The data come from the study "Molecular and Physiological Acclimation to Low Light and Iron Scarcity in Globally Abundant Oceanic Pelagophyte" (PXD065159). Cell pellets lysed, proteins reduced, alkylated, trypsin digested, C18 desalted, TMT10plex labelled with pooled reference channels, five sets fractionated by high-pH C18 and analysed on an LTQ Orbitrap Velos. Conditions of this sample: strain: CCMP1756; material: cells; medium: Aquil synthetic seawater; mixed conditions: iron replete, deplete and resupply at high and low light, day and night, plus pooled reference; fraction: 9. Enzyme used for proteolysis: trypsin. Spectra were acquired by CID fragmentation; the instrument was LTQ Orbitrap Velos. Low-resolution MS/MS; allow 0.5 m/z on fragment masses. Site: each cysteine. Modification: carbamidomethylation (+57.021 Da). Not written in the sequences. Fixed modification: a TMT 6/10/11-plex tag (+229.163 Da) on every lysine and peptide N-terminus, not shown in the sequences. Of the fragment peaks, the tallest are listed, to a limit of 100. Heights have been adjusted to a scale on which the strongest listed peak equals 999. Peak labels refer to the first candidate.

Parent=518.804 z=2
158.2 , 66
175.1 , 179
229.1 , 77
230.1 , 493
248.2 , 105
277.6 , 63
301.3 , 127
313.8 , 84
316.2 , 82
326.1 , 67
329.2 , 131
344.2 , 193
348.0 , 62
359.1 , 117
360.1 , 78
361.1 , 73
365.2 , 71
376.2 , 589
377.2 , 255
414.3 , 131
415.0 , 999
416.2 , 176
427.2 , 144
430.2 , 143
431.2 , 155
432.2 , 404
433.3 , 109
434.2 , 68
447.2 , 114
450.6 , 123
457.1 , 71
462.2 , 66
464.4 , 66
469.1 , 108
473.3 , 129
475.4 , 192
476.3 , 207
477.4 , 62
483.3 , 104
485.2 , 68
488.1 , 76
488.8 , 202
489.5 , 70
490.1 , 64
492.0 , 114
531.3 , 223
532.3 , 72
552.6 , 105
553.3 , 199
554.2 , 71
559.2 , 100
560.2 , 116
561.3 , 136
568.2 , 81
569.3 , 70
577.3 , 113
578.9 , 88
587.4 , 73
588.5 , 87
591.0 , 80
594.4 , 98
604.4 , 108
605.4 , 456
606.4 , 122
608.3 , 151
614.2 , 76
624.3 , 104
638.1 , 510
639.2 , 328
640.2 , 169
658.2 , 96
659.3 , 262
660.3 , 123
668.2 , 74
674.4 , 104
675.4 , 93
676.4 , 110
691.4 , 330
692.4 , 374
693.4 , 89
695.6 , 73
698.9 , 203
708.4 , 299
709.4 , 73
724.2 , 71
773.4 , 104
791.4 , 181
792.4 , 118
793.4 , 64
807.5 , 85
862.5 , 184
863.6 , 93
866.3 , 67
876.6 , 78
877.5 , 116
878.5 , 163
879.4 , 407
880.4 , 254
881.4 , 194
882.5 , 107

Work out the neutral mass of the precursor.
1035.593 Da, the result of (m/z minus 1.00728) times 2.

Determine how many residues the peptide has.
Number of residues: 7.

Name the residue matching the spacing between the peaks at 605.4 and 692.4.
A difference of 87.0 is observed; it matches serine (S), residue mass 87.0.

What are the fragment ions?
[(175.1, "y1+ +R"), (432.2, "y4+ +SVA"), (561.3, "y5+ +E"), (708.4, "y6+ +F"), (329.2, "b1+ +V"), (476.3, "b2+ +F"), (605.4, "b3+ +E"), (692.4, "b4+ +S"), (791.4, "b5+ +V"), (862.5, "b6+ +A"), (229.1, "y2-NH3+"), (691.4, "y6-NH3+"), (587.4, "b3-H2O+"), (674.4, "b4-H2O+"), (773.4, "b5-H2O+"), (301.3, "a1+"), (577.3, "a3+"), (433.3, "y4+ M+1"), (477.4, "b2+ M+1"), (606.4, "b3+ M+1"), (693.4, "b4+ M+1"), (709.4, "y6+ M+1"), (792.4, "b5+ M+1"), (863.6, "b6+ M+1")]

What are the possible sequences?
#1 VFESVAR | very strong

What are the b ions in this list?
b1, b2, b3, b4, b5 and b6.

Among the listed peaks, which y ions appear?
y1, y4, y5 and y6.

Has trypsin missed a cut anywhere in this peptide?
It has none.